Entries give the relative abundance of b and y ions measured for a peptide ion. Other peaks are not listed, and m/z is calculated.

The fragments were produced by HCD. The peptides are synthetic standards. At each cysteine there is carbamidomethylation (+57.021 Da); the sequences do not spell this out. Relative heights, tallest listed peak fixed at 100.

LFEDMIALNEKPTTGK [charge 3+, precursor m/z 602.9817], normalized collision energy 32
147.113 46 y1
204.134 25 y2
261.160 65 b2
305.182 19 y3
390.202 6 b3
406.230 7 y4
437.735 14 y8++
494.277 17 y9++
503.282 100 y5
505.229 7 b4
529.796 58 y10++
586.338 35 y11++
631.377 27 y6
651.858 24 y12++
701.358 8 b12++
709.371 46 y13++
760.420 26 y7
773.893 68 y14++
847.427 38 y15++
874.463 48 y8
987.547 33 y9
1058.584 76 y10
1171.668 13 y11

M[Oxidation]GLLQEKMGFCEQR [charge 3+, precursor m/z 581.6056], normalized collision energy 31
175.119 13 y1
205.064 39 b2
303.178 18 y2
318.148 64 b3
431.232 5 b4
432.220 12 y3
528.242 22 y8++
592.251 40 y4
592.763 26 y9++
656.792 29 y10++
688.333 4 b6
713.334 100 y11++
739.319 24 y5
769.876 12 y12++
796.341 85 y6
798.387 41 y13++
927.381 64 y7
1055.476 17 y8
1184.519 17 y9

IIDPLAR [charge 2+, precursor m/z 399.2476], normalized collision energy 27
175.119 5 y1
227.175 13 b2
228.650 6 y4++
246.156 1 y2
286.164 1 y5++
342.202 5 b3
359.240 2 y3
456.293 100 y4
571.320 66 y5
684.404 17 y6

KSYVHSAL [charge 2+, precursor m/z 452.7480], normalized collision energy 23
132.102 50 y1
203.139 26 y2
290.171 15 y3
308.166 23 b5++
351.682 34 b6++
379.198 11 b3
387.201 100 b7++
427.230 25 y4
526.298 10 y5
615.325 38 b5
689.362 22 y6
773.394 19 b7
776.394 82 y7

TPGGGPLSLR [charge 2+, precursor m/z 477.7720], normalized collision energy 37
175.119 30 y1
199.108 15 b2
256.129 15 b3
288.203 4 y2
293.190 5 y5++
375.235 9 y3
427.248 38 y9++
488.319 4 y4
585.372 18 y5
642.393 13 y6
699.415 25 y7
756.436 100 y8
853.489 10 y9

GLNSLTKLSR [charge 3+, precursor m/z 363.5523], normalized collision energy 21
171.113 7 b2
175.119 1 y1
252.169 1 y4++
262.151 2 y2
285.156 1 b3
302.692 2 y5++
359.235 5 y6++
372.188 1 b4
375.235 4 y3
402.751 14 y7++
459.772 100 y8++
503.330 3 y4
516.314 1 y9++
604.378 9 y5
717.462 3 y6
804.494 1 y7

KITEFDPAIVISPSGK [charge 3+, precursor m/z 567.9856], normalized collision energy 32
194.613 1 y4++
204.134 12 y2
238.129 1 y5++
242.186 3 b2
291.166 11 y3
294.671 1 y6++
310.176 1 b5++
343.234 2 b3
344.205 2 y7++
367.690 4 b6++
388.219 98 y4
400.747 1 y8++
416.216 23 b7++
436.266 1 y9++
451.735 3 b8++
472.277 5 b4
475.251 96 y5
484.792 3 y10++
508.277 2 b9++
542.306 1 y11++
557.811 1 b10++
588.335 100 y6
619.345 8 b5
687.404 87 y7
730.885 1 y14++
734.372 76 b6
787.427 1 y15++
800.488 32 y8
831.425 4 b7
871.525 4 y9
902.462 90 b8
968.578 2 y10
1015.546 31 b9
1114.614 6 b10